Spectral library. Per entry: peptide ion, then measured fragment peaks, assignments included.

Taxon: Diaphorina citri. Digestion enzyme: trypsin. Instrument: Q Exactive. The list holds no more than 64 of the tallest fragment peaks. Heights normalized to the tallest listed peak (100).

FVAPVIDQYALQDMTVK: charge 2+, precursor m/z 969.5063
136.076 / 24 imm Y
141.102 / 12
143.118 / 14
147.113 / 25 y1
169.097 / 34
169.133 / 82
175.119 / 15
185.165 / 9
187.108 / 9
197.128 / 91
201.123 / 10
219.149 / 100 a2
229.118 / 9
244.093 / 19
246.181 / 12 y2
247.144 / 90 b2
268.165 / 45 VAP internal
286.140 / 13
310.212 / 34 PVI internal
318.181 / 26 b3
334.177 / 12
347.229 / 14 y3
353.253 / 14
357.175 / 14 IDQ internal
381.249 / 11 APVI internal
415.233 / 9 b4
425.239 / 41 PVID internal
442.277 / 12
443.271 / 10
478.193 / 14 DQYA internal
478.270 / 18 y4
553.297 / 13 PVIDQ internal
591.274 / 16
592.285 / 9
593.298 / 24 y5
716.365 / 14 PVIDQY internal
721.358 / 16 y6
722.357 / 17
787.389 / 11
810.923 / 12 y14^2+
811.422 / 60
834.444 / 28 y7
846.942 / 11
847.432 / 12
905.474 / 43 y8
906.480 / 51
1068.548 / 22 y9
1069.543 / 41
1149.567 / 11
1179.565 / 10 y10-17
1180.574 / 17
1196.596 / 11 y10
1197.599 / 20
1217.563 / 25
1282.671 / 25
1311.622 / 34 y11
1312.629 / 81
1314.614 / 20
1424.711 / 21 y12
1425.714 / 60
1524.777 / 20
1621.839 / 45
1692.873 / 11
1693.867 / 15
Est. probability: 99%

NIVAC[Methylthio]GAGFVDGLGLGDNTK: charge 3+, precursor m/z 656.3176
136.075 / 40
143.118 / 23 VA-28 internal
147.076 / 12
147.113 / 21 y1
157.061 / 11
158.093 / 10
159.092 / 13
171.113 / 13 VA internal
175.071 / 10
175.119 / 21
177.102 / 9
183.113 / 17
187.144 / 26
197.129 / 24
199.181 / 12
200.139 / 100 a2
213.161 / 11 IV internal
215.103 / 11 VD internal
215.139 / 34
228.098 / 16
228.133 / 63 b2
233.165 / 10
235.144 / 30
240.133 / 11
245.077 / 13
248.160 / 9 y2
261.157 / 12
263.138 / 10
268.165 / 10
272.123 / 21 VDG internal
278.063 / 9 AC[Methylthio]G internal
327.202 / 37 b3
335.179 / 10
361.198 / 22
362.203 / 29 y3
375.236 / 12
398.240 / 9 b4
403.019 / 9
423.529 / 14
477.233 / 13 y4
488.322 / 11
534.253 / 66 y5
560.239 / 10
583.145 / 9
601.403 / 17
647.340 / 24 y6
661.310 / 12
704.356 / 98 y7
730.442 / 12
858.496 / 25
861.453 / 13
865.451 / 15
874.457 / 33 y9
876.466 / 18
876.970 / 26
879.392 / 13 b9
909.451 / 10
927.483 / 16
929.537 / 25
989.481 / 39 y10
1048.632 / 19
1055.365 / 13
1122.599 / 12
1143.637 / 15
Est. probability: 99%

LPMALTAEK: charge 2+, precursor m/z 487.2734
70.066 / 100 imm P
72.049 / 7
74.461 / 7
84.081 / 24 imm K-17
86.097 / 89 imm L/I
92.016 / 15
120.081 / 12
124.779 / 8
129.102 / 30 y1-18
136.076 / 9
137.217 / 9
147.112 / 15 y1
153.103 / 14
183.148 / 15 a2
201.105 / 20 PM-28 internal
211.144 / 9 b2
229.101 / 9 PM internal
233.933 / 8
265.234 / 10
328.199 / 8
328.952 / 9
351.753 / 10
430.731 / 50 y8^2+
448.242 / 12 y4
551.675 / 9
603.818 / 9
632.361 / 20 y6
697.473 / 11
763.407 / 18 y7
783.162 / 9
Est. probability: 99%

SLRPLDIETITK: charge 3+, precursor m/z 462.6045
96.814 / 17
102.055 / 34 imm E
110.071 / 31
120.081 / 59
129.102 / 65 y1-18
130.065 / 19
130.086 / 33 y1-17
132.081 / 24
147.113 / 37 y1
159.091 / 63
170.059 / 100
173.128 / 40 a2
197.823 / 15
201.124 / 30 b2
219.150 / 38
230.149 / 23 y2-18
248.159 / 48 y2
270.685 / 15
326.170 / 21 PLD internal
357.220 / 22 b3
366.462 / 18
591.327 / 20 y5
661.875 / 19
682.388 / 94 b6
1323.529 / 25
Est. probability: 99%

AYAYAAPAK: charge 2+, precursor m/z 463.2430
67.891 / 4
70.066 / 10 imm P
72.081 / 8
81.152 / 4
84.045 / 7
84.081 / 13 imm K-17
86.097 / 17
102.055 / 6
112.491 / 4
120.081 / 11
129.102 / 13 y1-18
136.075 / 100 imm Y
147.113 / 11 y1
169.096 / 6 AP internal
181.910 / 4
207.112 / 98 a2
218.149 / 5 y2
235.107 / 42 b2
235.965 / 5
278.558 / 6
306.144 / 20 b3
315.202 / 63 y3
386.239 / 9 y4
457.278 / 9 y5
620.341 / 6 y6
621.341 / 9
691.375 / 11 y7
747.274 / 5
Est. probability: 99%